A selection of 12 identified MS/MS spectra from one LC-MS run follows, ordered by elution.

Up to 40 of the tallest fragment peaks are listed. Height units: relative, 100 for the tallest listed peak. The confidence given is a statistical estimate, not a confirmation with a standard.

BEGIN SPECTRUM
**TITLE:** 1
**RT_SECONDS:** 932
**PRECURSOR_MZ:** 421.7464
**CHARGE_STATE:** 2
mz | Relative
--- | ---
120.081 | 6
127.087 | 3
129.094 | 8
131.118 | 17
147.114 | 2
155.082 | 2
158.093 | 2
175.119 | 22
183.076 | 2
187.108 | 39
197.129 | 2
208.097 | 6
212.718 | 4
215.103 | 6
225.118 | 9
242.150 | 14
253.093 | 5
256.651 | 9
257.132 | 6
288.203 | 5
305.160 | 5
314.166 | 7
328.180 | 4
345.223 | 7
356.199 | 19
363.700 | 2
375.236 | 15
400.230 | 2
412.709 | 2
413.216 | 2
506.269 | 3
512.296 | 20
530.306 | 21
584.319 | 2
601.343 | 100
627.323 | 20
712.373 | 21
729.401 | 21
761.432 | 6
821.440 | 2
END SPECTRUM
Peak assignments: 158.093 y1-NH3, 175.119 y1, 242.150 b2, 345.223 y3, 530.306 y5, 584.319 y6-NH3, 601.343 y6, 712.373 y7-NH3, 729.401 y7
Top hit: IQAGQAVR, probability 99%
Chemical formula: C35H63N13O11
Cleavages seen: 5 of 7
Source protein: Pseudouridine synthase (BruAb1_1005, Q57DC9)

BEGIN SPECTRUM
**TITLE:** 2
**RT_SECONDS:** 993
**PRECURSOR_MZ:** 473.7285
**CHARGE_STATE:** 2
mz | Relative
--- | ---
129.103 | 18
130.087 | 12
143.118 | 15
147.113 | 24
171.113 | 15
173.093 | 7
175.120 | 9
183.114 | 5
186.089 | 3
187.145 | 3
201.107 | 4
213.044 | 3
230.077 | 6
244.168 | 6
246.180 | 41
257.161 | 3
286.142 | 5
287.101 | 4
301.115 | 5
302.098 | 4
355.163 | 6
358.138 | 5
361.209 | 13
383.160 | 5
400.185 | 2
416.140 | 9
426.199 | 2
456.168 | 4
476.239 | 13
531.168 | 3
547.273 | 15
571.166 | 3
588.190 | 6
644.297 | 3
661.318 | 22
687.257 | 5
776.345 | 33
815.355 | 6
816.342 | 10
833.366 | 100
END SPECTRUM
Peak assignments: 129.103 y1-H2O, 130.087 y1-NH3, 143.118 a2, 147.113 y1, 171.113 b2, 186.089 int NA, 230.077 int DN, 246.180 y2, 286.142 b3, 287.101 int GDN, 301.115 int DNA, 302.098 int ADD, 358.138 int GDNA, 361.209 y3, 383.160 b4-NH3, 400.185 b4, 416.140 int DNAD, 476.239 y4, 547.273 y5, 644.297 y6-NH3, 661.318 y6, 776.345 y7, 815.355 y8-H2O, 816.342 y8-NH3, 833.366 y8
Top hit: LGDNADDVK, probability 99%
Chemical formula: C38H63N11O17
Cleavages seen: 8 of 8
Source protein: 2-oxoglutarate dehydrogenase E1 component (sucA, Q57AX5)

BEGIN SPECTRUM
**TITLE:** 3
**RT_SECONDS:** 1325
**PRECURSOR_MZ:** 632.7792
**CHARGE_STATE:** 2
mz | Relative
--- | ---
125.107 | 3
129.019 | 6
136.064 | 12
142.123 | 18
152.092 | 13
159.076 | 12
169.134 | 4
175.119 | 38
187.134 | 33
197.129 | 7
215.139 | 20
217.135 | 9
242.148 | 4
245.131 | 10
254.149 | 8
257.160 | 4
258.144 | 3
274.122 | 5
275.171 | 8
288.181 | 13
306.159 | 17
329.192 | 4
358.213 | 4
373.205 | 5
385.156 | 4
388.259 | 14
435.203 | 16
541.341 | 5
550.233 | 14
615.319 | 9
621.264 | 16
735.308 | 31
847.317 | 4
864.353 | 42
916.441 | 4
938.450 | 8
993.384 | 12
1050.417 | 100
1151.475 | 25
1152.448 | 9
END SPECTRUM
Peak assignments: 159.076 int TG, 175.119 y1, 197.129 b2-H2O, 215.139 b2, 254.149 b3-H2O, 306.159 y2, 435.203 y3, 550.233 y4, 621.264 y5, 735.308 y6, 847.317 y7-NH3, 864.353 y7, 993.384 y8, 1050.417 y9, 1151.475 y10
Top hit: LTGEENADEMR, probability 99%
Chemical formula: C49H81N15O22S
Cleavages seen: 10 of 10
Source protein: Chorismate synthase (aroC, Q57ET8)

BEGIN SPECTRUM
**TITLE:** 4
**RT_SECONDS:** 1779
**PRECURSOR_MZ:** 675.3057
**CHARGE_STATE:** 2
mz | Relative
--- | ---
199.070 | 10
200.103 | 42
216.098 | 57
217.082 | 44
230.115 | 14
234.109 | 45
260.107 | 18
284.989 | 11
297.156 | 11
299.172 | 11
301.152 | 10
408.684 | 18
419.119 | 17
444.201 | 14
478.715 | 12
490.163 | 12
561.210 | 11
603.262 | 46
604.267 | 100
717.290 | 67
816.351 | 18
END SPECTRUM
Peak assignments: 200.103 int AQ, 216.098 y2-H2O, 217.082 y2-NH3, 230.115 int ASA, 234.109 y2, 260.107 b2, 299.172 int AAGV, 301.152 int ASAA, 490.163 int C(+57.02)EEA, 717.290 b7, 816.351 b8
Top hit: VC(+57.02)EEAAGVASAAQS, probability 90%
Chemical formula: C53H88N16O23S
Cleavages seen: 4 of 13
Source protein: Uncharacterized protein (BruAb2_0857, Q577D6)

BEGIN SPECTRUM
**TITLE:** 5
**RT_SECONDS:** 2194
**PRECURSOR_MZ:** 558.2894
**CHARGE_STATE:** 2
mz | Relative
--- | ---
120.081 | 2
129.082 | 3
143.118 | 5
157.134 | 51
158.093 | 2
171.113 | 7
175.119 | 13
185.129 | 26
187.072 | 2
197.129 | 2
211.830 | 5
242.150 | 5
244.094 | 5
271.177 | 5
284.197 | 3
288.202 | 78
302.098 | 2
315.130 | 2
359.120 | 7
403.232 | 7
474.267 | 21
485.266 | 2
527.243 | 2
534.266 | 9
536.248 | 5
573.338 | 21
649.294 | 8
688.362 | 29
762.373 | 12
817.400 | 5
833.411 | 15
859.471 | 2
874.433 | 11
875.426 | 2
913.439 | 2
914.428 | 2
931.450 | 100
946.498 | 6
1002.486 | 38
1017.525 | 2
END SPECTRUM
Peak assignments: 143.118 int VA-CO, 157.134 a2, 158.093 y1-NH3, 171.113 int VA, 175.119 y1, 185.129 b2, 187.072 int GE, 242.150 b3, 244.094 int GGE, 271.177 y2-NH3, 288.202 y2, 302.098 int GED, 315.130 int AGGE, 359.120 int GGED, 403.232 y3, 474.267 y4, 573.338 y5, 688.362 y6, 817.400 y7, 874.433 y8, 913.439 y9-H2O, 914.428 y9-NH3, 931.450 y9, 1002.486 y10
Top hit: LAGGEDVADLR, probability 99%
Chemical formula: C46H78N14O18
Cleavages seen: 10 of 10
Source protein: 3-phosphoshikimate 1-carboxyvinyltransferase (aroA, P0C100)

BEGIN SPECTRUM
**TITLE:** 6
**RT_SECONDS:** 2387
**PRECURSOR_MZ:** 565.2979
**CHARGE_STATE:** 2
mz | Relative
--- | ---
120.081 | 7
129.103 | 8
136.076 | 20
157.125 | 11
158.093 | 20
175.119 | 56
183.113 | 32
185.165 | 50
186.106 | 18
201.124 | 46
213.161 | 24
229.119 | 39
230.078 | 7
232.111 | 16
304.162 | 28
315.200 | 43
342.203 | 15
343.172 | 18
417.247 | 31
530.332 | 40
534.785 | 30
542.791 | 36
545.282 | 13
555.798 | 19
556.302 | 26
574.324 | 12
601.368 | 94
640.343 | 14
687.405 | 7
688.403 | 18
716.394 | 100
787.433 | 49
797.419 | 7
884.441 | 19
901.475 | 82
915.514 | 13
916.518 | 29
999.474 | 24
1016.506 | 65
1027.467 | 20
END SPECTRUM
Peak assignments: 158.093 y1-NH3, 175.119 y1, 201.124 a2, 229.119 b2, 230.078 int DN, 304.162 y2, 417.247 y3, 530.332 y4, 601.368 y5, 716.394 y6, 787.433 y7, 901.475 y8, 999.474 y9-NH3, 1016.506 y9
Top hit: LDNADALIER, probability 99%
Chemical formula: C47H80N14O18
Cleavages seen: 9 of 9
Source protein: Transcriptional regulator, ArsR family (BruAb1_1446, Q57C58)
Probable second peptide in the scan: LVEVLSTAPAK (2+), giving 213.161 b2, 342.203 b3, 574.324 y6, 687.405 y7, 915.514 y9

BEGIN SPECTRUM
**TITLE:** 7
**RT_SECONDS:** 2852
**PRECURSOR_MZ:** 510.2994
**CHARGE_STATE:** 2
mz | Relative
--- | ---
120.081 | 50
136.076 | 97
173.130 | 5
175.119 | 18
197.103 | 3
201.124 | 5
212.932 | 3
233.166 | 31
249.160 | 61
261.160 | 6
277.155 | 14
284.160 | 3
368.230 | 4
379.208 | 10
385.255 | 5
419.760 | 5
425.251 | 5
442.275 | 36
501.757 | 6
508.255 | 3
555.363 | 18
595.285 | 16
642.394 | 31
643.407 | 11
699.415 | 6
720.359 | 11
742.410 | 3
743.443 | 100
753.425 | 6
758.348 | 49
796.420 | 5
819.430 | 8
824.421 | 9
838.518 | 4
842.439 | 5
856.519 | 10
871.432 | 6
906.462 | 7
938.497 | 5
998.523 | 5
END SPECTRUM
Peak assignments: 136.076 imm(Y), 173.130 int SL-CO, 175.119 y1, 201.124 int SL, 249.160 a2, 277.155 b2, 368.230 y3-NH3, 385.255 y3, 419.760 y8-H2O^2+, 425.251 y4-NH3, 442.275 y4, 555.363 y5, 642.394 y6, 743.443 y7, 838.518 y8-H2O, 856.519 y8
Top hit: YLTSLGPIR, probability 99%
Chemical formula: C47H78N12O13
Cleavages seen: 7 of 8
Source protein: Bacterial surface antigen (D15) domain-containing protein (BruAb1_0048, Q57FW8)

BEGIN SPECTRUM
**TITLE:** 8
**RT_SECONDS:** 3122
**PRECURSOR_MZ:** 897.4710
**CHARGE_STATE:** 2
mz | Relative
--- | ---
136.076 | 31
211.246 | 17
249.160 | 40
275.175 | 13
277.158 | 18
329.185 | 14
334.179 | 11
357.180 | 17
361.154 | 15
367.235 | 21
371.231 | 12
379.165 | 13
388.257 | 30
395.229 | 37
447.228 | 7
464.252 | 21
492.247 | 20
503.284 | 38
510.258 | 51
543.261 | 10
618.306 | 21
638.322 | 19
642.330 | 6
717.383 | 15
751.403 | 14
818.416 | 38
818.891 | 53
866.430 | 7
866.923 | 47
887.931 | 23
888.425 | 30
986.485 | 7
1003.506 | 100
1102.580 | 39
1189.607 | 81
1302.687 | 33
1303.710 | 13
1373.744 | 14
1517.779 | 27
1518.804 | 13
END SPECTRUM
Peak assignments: 136.076 imm(Y), 249.160 a2, 275.175 y2, 277.158 b2, 329.185 int QTV, 334.179 b3, 357.180 int DIQ, 371.231 y3-NH3, 379.165 int YGSA, 388.257 y3, 464.252 a5, 492.247 b5, 503.284 y4, 618.306 y5, 717.383 y6, 818.416 y7, 986.485 y9-NH3, 1003.506 y9, 1102.580 y10, 1189.607 y11, 1302.687 y12, 1373.744 y13, 1517.779 y15
Top hit: IYGSALSVGQTVDDIQK, probability 99%
Chemical formula: C78H128N20O28
Cleavages seen: 13 of 16
Source protein: Hypothetical protease (BruAb2_0203, Q579N7)

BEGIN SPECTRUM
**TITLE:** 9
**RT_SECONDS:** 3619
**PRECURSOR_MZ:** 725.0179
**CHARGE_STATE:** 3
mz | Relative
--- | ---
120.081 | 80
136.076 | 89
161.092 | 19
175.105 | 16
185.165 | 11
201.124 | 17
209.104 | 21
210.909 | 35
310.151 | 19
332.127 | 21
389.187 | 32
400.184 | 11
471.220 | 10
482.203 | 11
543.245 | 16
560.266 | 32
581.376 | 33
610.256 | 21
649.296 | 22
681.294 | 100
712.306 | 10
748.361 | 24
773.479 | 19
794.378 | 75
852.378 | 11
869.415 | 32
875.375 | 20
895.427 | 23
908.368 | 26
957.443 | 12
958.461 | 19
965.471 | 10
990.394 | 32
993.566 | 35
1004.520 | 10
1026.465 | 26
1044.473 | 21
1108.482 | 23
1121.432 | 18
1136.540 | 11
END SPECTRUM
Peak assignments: 120.081 imm(F), 136.076 imm(Y), 161.092 y2, 209.104 int AH, 310.151 int TAH, 400.184 int PTSN, 471.220 int PTSNA, 482.203 b5, 543.245 y6-NH3, 560.266 y6, 610.256 b6, 681.294 b7, 794.378 b8, 852.378 y9-NH3, 869.415 y9, 957.443 b9, 965.471 y10-NH3, 1026.465 b10-H2O, 1044.473 b10
Top hit: GTHDAQALYSFLTAHPTSNAA, probability 90%
Chemical formula: C95H141N27O32
Cleavages seen: 9 of 20
Source protein: PtsN, PTS system, nitrogen regulatory IIA component (ptsN, Q57FL5)
Probable second peptide in the scan: DLTMDYGDFSMR (2+), giving 712.306 y6, 875.375 y7, 990.394 y8, 1121.432 y9

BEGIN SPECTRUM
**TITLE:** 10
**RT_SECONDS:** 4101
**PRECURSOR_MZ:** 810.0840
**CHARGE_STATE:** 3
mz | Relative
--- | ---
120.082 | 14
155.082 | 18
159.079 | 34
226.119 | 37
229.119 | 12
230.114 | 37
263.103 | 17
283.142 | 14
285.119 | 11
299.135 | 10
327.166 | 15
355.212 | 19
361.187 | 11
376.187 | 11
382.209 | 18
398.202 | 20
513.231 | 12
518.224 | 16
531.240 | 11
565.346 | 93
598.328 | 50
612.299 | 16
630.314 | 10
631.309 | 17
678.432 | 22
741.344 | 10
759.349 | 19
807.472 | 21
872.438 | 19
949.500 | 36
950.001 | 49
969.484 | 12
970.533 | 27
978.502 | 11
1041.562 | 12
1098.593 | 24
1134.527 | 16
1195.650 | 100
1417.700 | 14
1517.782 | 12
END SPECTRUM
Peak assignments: 120.082 imm(F), 155.082 int PG, 159.079 b2, 226.119 int PGA, 229.119 int VE, 263.103 int FD, 285.119 b4-H2O, 355.212 y3, 376.187 int IFD, 513.231 b6-H2O, 518.224 int PGAYE, 531.240 b6, 565.346 y5, 598.328 y11^2+, 612.299 b7-H2O, 630.314 b7, 631.309 int PGAYEI, 678.432 y6, 741.344 b8-H2O, 759.349 b8, 807.472 y7, 872.438 b9, 949.500 y17^2+, 950.001 y17^2+ M+1, 970.533 y8, 1041.562 y9, 1098.593 y10, 1134.527 b11, 1195.650 y11
Top hit: TGGSVEVEIFDVPGAYEIPLHAK, probability 99%
Chemical formula: C111H170N26O35
Cleavages seen: 14 of 22
Source protein: 6,7-dimethyl-8-ribityllumazine synthase 2 (ribH2, P61711)

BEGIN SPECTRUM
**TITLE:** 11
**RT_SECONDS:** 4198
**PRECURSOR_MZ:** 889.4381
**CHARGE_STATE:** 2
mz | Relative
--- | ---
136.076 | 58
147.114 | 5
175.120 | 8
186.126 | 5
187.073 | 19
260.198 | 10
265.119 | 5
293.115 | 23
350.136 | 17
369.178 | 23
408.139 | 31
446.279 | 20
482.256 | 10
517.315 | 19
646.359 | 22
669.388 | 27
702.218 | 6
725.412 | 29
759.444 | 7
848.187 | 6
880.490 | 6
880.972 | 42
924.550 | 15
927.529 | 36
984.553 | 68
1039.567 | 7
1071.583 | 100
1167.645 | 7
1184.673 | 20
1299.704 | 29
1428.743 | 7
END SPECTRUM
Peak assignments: 136.076 imm(Y), 147.114 y1, 187.073 b2, 260.198 y2, 265.119 int EY-CO, 293.115 int EY, 350.136 b3, 408.139 int YED, 446.279 y3, 517.315 y4, 646.359 y5, 759.444 y6, 927.529 y8, 984.553 y9, 1071.583 y10, 1167.645 y11-NH3, 1184.673 y11, 1299.704 y12, 1428.743 y13
Top hit: GEYEDLSGPAIEAWLK, probability 99%
Chemical formula: C81H120N18O27
Cleavages seen: 13 of 15
Source protein: Molybdopterin adenylyltransferase (BruAb2_0726, Q577Q2)

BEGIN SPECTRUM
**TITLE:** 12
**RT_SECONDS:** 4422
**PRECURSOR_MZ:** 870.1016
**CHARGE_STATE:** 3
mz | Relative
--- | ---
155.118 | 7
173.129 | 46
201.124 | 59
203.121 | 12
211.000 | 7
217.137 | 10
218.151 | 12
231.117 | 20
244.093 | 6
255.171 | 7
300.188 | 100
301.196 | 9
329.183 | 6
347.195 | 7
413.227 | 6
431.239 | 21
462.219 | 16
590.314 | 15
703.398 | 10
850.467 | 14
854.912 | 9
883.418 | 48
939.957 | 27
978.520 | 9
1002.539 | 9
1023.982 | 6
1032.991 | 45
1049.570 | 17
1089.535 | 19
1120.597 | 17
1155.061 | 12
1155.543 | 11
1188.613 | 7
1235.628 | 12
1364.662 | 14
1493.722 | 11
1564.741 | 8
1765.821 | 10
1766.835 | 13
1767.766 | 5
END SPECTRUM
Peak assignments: 173.129 a2, 201.124 b2, 203.121 int VM-CO, 218.151 y2, 231.117 int VM, 300.188 b3, 329.183 y3-H2O, 347.195 y3, 413.227 b4-H2O, 431.239 b4, 462.219 y4, 590.314 y5, 703.398 y6, 850.467 y7, 854.912 y16^2+, 883.418 y17^2+, 939.957 y18^2+, 978.520 y8, 1023.982 y20-H2O^2+, 1032.991 y20^2+, 1049.570 y9, 1089.535 y21^2+, 1120.597 y10, 1155.061 y22^2+, 1235.628 y11, 1364.662 y12, 1493.722 y13, 1564.741 y14, 1765.821 y17, 1766.835 y17 M+1
Top hit: SIVMIGEIGGSAEEDAAQFLKDEAK, probability 99%
Chemical formula: C112H182N28O41S
Cleavages seen: 20 of 24
Source protein: Succinate--CoA ligase [ADP-forming] subunit alpha (sucD, Q57AX3)

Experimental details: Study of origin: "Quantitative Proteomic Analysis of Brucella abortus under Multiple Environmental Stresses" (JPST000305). Species: Brucella abortus. Sample conditions: strain: 104-M; material: cells. enzyme=trypsin. Tandem mass spectra were obtained on Q Exactive.